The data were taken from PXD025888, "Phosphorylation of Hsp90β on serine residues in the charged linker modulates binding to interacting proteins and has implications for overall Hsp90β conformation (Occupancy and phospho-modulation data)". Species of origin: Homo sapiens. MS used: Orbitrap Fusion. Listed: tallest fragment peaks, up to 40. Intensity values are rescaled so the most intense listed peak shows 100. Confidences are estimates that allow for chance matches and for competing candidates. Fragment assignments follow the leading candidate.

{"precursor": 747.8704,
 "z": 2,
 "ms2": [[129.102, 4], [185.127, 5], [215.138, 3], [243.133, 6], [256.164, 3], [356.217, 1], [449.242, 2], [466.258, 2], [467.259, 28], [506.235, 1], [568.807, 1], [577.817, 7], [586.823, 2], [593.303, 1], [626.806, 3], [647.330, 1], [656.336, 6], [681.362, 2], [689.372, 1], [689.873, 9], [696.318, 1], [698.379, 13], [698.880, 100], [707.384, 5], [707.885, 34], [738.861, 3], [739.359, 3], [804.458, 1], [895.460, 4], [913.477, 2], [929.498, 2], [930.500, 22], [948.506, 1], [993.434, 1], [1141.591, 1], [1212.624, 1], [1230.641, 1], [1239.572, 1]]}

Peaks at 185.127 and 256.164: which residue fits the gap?
That is a gap of 71.037, so it matches alanine (A) (residue mass 71.037).

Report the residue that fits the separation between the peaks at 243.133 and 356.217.
It works out to 113.084, which fits leucine or isoleucine (L/I) (residue mass 113.084).

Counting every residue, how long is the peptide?
13 residues long.

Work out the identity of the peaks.
185.127 is y1+; 256.164 is y2+; 467.259 is y4+; 506.235 is y9++; 626.806 is y11++; 243.133 is b2+; 356.217 is b3+; 804.458 is b7+; 1239.572 is b11+; 449.242 is y4-H2O+; 593.303 is y6-H3PO4+; 913.477 is y9-H3PO4+; 577.817 is y11-H3PO4++; 930.500 is b9-H3PO4+; 1141.591 is b11-H3PO4+; 1212.624 is b12-H3PO4+; 215.138 is a2+; 698.880 is precursor-H3PO4++; 738.861 is precursor-H2O++; 739.359 is precursor-NH3++

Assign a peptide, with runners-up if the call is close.
LELQGPR(+10.01)GS(+79.97)PNAR(+10.01) [99%]

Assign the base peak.
m/z 698.880 is due to precursor-H3PO4++, that is, the whole peptide after loss of phosphoric acid.

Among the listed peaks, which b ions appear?
b2, b3, b7 and b11.

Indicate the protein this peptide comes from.
Nucleolin (NCL, P19338), residues 555 to 567.